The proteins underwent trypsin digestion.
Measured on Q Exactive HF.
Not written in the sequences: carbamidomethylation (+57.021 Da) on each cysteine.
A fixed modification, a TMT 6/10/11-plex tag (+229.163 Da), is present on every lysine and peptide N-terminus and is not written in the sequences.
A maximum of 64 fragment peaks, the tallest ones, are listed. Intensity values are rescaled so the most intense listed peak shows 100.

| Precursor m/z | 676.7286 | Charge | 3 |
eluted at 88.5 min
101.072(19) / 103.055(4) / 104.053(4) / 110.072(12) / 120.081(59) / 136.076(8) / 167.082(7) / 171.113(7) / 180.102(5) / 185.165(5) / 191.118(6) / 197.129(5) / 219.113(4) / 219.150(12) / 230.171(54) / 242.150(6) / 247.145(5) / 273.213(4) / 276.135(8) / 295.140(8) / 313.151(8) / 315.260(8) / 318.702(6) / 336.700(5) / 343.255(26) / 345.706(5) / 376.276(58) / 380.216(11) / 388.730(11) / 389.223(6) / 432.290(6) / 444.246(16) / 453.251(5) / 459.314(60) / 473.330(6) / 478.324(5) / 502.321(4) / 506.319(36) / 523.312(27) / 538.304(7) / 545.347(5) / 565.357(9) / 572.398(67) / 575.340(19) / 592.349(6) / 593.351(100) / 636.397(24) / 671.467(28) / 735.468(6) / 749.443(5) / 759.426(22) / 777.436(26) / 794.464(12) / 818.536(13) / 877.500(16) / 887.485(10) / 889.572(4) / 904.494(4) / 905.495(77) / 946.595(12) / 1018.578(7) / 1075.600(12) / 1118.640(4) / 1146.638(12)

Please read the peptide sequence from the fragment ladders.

The 3+ precursor at m/z 676.7286 corresponds to a neutral mass of 2027.164 Da.

y series from the C-terminal end, starting value H2O + H+ (19.018):
y1 376.276: +357.258 = K(+229.16)
y2 523.312: +147.036 = M(+15.99)
y3 636.397: +113.085 = L/I
y4 735.468: +99.071 = V
End of the y ladder to MH+: 1292.70 = a gap, left open

Start at 1.007 (a proton) and follow the b series from the N-terminus:
b1 343.255: +342.248 = L/I with the terminal +229.16
b2 506.319: +163.064 = Y
b3 593.351: +87.032 = S
b5 777.436: +184.085 = maybe P + S; order not shown
b6 905.495: +128.059 = Q
b7 1018.578: +113.083 = L/I
b8 1075.600: +57.022 = G
b9 1146.638: +71.038 = A

From b 1146.638, y 735.468 and the neutral mass: 147.07 = F

Combined: LYS(184.085 Da)QLGAFVLM[Oxidation]K. These steps give only the mass of each gap. Each L may be isoleucine.

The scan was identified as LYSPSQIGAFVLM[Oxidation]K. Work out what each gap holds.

184.085 Da is PS, whose residues add up to 184.085.
Peptide mass: 2027.153 Da (calculated).

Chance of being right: 99%
Matched peaks: 593.351 b(3); 905.495 b(6); 572.398 y(3)-CH4SO; 459.314 y(2)-CH4SO; 120.081 immonium F; 376.276 y(1); 230.171 tag ion; 506.319 b(2); 671.467 y(4)-CH4SO; 523.312 y(2); 777.436 b(5); 343.255 b(1); 636.397 y(3); 759.426 b(5)-H2O; 575.340 b(3)-H2O; 101.072 immonium Q; 877.500 a(6); 818.536 y(5)-CH4SO; 1146.638 b(9); 219.150 internal FV-CO; 946.595 y(7)-CH4SO; 1075.600 b(8); 887.485 b(6)-H2O; 565.357 a(3); 276.135 internal GAF; 315.260 a(1); 313.151 internal PSQ; 136.076 immonium Y; 295.140 internal PSQ-H2O; 171.113 internal IG; 1018.578 b(7); 735.468 y(4); 318.702 y(3)++; 191.118 internal AF-CO; 242.150 internal QI; 478.324 a(2); 749.443 a(5); 247.145 internal FV; 1118.640 a(9); 219.113 internal AF; 889.572 y(6)-CH4SO; 104.053 immonium M